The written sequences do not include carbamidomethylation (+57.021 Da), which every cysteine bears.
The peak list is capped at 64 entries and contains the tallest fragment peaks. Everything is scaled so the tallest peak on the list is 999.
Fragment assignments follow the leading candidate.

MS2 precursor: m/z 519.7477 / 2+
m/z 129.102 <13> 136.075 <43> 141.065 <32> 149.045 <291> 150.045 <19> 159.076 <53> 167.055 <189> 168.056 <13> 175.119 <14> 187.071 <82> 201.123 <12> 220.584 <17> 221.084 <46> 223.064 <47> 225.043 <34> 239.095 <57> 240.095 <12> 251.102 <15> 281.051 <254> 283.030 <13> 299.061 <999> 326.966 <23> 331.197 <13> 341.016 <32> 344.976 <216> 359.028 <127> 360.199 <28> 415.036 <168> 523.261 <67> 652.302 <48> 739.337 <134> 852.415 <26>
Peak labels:
  175.119 y1 +R
  360.199 y4 +GGA
  523.261 y5 +Y
  652.302 y6 +E
  739.337 y7 +S
  852.415 y8 +L
  187.071 b2 +GE
  159.076 a2
  136.075 Y immonium
Sequence: GELSEYGGAR
Certainty: 50%
Also possible: GEISEYGGAR - 50%

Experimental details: The protease used was trypsin. The peptides were measured on Orbitrap Fusion. Note that fragments of known charge are reported as if singly charged.